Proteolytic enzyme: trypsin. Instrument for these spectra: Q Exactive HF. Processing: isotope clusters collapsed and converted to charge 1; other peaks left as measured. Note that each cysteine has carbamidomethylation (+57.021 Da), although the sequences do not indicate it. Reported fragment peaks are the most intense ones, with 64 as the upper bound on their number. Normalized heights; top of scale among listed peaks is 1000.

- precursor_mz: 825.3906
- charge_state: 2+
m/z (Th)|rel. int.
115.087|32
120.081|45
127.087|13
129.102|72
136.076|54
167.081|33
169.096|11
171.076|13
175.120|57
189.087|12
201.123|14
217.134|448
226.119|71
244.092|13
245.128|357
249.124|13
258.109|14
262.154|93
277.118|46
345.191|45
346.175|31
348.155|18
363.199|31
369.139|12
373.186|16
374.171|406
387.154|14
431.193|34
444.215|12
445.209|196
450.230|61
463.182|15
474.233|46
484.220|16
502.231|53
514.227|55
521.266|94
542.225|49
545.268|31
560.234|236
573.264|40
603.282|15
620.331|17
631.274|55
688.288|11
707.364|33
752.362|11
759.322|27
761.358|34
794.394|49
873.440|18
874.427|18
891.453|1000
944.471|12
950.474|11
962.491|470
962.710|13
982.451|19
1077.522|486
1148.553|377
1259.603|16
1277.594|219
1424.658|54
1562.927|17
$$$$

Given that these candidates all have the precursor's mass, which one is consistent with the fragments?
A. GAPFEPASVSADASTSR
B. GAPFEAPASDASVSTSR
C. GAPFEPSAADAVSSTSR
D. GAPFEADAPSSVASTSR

The peptide is GAPFEADAPSSVASTSR (D).

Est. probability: 99%
Peaks accounted for:
175.120 → y1
262.154 → y2
363.199 → y3
450.230 → y4
521.266 → y5
620.331 → y6
707.364 → y7
794.394 → y8
891.453 → y9
962.491 → y10
1077.522 → y11
1148.553 → y12
1277.594 → y13
1424.658 → y14
761.358 → y15++
226.119 → b3
373.186 → b4
502.231 → b5
573.264 → b6
688.288 → b7
759.322 → b8
245.128 → y2-NH3
345.191 → y3-H2O
346.175 → y3-NH3
873.440 → y9-H2O
874.427 → y9-NH3
944.471 → y10-H2O
1259.603 → y13-H2O
752.362 → y15-H2O++
484.220 → b5-H2O
474.233 → a5
545.268 → a6
169.096 → internal AP
171.076 → internal ST-H2O
189.087 → internal ST
249.124 → internal FE-CO
258.109 → internal ADA
277.118 → internal FE
348.155 → internal FEA
374.171 → internal PFE
445.209 → internal APFE
463.182 → internal FEAD
560.234 → internal PFEAD
631.274 → internal PFEADA
120.081 → immonium F